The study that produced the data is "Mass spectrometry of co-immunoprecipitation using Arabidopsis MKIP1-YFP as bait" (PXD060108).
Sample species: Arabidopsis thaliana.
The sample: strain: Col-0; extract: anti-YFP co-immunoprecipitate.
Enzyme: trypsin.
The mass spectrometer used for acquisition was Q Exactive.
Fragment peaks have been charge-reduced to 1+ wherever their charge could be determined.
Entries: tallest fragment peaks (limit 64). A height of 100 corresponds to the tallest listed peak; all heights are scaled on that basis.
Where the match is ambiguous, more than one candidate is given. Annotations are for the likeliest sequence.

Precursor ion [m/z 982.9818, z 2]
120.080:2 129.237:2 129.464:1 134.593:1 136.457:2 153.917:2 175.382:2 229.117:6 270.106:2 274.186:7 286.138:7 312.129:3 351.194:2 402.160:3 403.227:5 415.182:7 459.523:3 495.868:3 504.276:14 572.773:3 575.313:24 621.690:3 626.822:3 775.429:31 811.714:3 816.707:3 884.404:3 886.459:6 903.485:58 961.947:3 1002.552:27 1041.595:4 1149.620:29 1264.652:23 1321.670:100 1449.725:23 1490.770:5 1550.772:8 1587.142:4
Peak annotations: 274.19 y2+; 403.23 y3+; 504.28 y4+; 575.31 y5+; 775.43 y7+; 903.49 y8+; 1002.55 y9+; 1149.62 y10+; 1264.65 y11+; 1321.67 y12+; 1449.73 y13+; 1550.77 y14+; 286.14 b3+; 415.18 b4+; 886.46 y8-NH3+; 229.12 int(VE); 402.16 int(TQGD); 120.08 imm(F)
Ranking:
#1 ADVETQGDFVQSLATEVR - 99%
Modified residues: none
Calculated monoisotopic mass: 1963.9487 Da
Error: +0.2 ppm
Explained intensity: 87%
Backbone bonds with an ion: 13 of 17
Order taken from the database: A1-V3, S12-L13, V17-R18